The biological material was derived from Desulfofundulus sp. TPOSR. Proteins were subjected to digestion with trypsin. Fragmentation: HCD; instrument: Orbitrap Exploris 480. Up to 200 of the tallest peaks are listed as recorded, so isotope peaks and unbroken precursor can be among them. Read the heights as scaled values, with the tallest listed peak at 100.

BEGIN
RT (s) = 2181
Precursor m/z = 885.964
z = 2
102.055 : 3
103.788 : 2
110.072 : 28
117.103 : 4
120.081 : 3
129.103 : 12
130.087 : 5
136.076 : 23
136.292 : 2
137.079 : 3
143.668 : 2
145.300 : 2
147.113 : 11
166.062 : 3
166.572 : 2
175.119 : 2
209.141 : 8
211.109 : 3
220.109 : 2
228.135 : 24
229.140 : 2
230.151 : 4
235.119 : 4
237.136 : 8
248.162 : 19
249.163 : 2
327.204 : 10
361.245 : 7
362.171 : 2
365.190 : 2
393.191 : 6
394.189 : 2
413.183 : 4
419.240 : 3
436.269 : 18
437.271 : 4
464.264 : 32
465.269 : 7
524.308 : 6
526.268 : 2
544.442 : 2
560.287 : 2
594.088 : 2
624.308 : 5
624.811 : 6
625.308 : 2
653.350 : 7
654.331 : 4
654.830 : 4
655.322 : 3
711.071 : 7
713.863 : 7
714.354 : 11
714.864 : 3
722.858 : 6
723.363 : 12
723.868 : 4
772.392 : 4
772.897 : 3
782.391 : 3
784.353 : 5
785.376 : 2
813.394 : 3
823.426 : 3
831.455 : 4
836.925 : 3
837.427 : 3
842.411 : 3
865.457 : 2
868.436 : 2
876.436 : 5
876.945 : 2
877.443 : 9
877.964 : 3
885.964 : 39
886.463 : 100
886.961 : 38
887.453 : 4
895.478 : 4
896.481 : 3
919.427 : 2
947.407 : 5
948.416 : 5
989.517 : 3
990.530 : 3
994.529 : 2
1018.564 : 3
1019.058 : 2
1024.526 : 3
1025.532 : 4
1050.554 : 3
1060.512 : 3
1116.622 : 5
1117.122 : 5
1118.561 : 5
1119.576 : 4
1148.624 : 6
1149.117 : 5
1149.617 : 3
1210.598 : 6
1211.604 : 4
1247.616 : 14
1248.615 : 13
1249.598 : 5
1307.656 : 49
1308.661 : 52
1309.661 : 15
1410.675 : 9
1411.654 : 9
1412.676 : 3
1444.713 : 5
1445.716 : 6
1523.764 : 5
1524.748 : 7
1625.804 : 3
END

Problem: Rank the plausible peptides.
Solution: VQVHPWEIEEYLTK
Confidence: confident, 99%
Other contenders: n/a

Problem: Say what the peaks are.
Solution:
y10 M+1 1308.66
y10 1307.66
precursor 2+ 885.96
b4 464.26
immonium H 110.07
b2 228.14
immonium Y 136.08
y2 248.16
a4 436.27
y10 M+2 1309.66
b10 1247.62
b10 M+1 1248.62
y1-H2O 129.10
y1 147.11
y11-NH3 2+ 714.35
b3 327.20
b11 1410.68
precursor-NH3 2+ 877.44
int. VH-CO 209.14
int. VH 237.14
b4 M+1 465.27
y11-H2O 2+ 713.86
y5 653.35
y3 361.25
b10 2+ M+1 624.81
y11 2+ 722.86
y11 M+1 1445.72
y4 524.31
y9 1210.60
b7 876.44
int. PWEIEE 784.35
b12 1523.76
b9 1118.56
b10 2+ 624.31
y1-NH3 130.09
y11 1444.71
y10 2+ 654.33
a4 M+1 437.27
int. HP 235.12
int. PWE 413.18
y10 2+ M+1 654.83
y2-H2O 230.15
y9 M+1 1211.60
y7 895.48
y8 M+1 1025.53
y12 2+ 772.39
b8 989.52
y8 1024.53
y12 2+ M+1 772.90
immonium E 102.06
b2-NH3 211.11
y7 M+1 896.48
immonium Y M+1 137.08
y6 782.39
b10 2+ M+2 625.31
int. PWEI 526.27
b2 M+1 229.14
y2 M+1 249.16

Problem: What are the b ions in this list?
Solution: b2, b3, b4, b7, b8, b9, b10, b11 and b12.

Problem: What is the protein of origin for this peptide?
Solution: Glutamine synthetase (SAMN02745219_02634, A0A1M6JKH3, Desulfofundulus thermosubterraneus), residues 429 to 442; the same sequence is also encoded elsewhere (other genes: 1).